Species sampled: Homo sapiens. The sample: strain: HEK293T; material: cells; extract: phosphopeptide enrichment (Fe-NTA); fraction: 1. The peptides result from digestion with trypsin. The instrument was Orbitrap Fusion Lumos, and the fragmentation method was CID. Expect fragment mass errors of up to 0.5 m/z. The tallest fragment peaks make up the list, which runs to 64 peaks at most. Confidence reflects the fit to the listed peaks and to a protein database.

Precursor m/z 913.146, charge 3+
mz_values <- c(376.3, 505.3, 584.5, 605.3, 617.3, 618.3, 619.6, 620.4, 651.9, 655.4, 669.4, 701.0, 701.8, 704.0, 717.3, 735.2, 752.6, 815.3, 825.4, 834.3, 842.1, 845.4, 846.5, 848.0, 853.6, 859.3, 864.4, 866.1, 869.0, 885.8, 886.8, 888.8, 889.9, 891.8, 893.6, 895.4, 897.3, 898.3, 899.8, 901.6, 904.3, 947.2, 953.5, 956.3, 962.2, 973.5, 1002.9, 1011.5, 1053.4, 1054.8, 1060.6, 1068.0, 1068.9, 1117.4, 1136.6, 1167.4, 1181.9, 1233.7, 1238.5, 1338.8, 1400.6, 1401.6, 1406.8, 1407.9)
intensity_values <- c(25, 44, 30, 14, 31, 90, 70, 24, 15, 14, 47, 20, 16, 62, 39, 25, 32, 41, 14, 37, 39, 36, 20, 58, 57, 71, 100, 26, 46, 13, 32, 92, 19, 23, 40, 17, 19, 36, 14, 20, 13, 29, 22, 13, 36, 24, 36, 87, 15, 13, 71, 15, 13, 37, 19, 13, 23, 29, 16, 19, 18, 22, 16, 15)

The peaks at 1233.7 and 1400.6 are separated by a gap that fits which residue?
Between the peaks lies a gap of 166.9, matching serine (S) with phosphorylation, for which the residue mass is 167.0.

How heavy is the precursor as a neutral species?
2736.416 Da; that is (m/z − 1.00728) times 3.

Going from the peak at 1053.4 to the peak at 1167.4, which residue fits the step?
The gap equals 114.0 and corresponds to asparagine (N), which has a residue mass of 114.0.

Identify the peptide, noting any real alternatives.
(+229.16)-LGHVVM(+15.99)GNNAVS(+79.97)PYQQVIEK(+229.16)
Match confidence: 0.99

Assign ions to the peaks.
376.3 = y1; 505.3 = y2; 618.3 = y3; 717.3 = y4; 845.4 = y5; 973.5 = y6; 1136.6 = y7; 1233.7 = y8; 617.3 = y8^2; 1400.6 = y9; 701.0 = y9^2; 899.8 = y13^2; 735.2 = b5; 1053.4 = b8; 1167.4 = b9; 584.5 = b9^2; 1238.5 = b10; 619.6 = b10^2; 669.4 = b11^2; 947.2 = b15^2; 1060.6 = b17^2; 1117.4 = b18^2; 1181.9 = b19^2; 651.9 = y9-H3PO4^2; 1401.6 = y10-H3PO4; 864.4 = b6-H2O; 704.0 = b12-H3PO4^2; 898.3 = b15-H3PO4^2; 962.2 = b16-H3PO4^2; 1068.0 = b18-H3PO4^2; 752.6 = b13-H3PO4^2 or b12^2; 846.5 = y5+i

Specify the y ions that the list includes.
y1, y2, y3, y4, y5, y6, y7, y8, y9 and y13.

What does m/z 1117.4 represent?
Ion: b18^2. m/z: 1117.4. Corresponds to the first 18 residues (LGHVVMGNNAVSPYQQVI), charge 2+.

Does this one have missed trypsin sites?
None.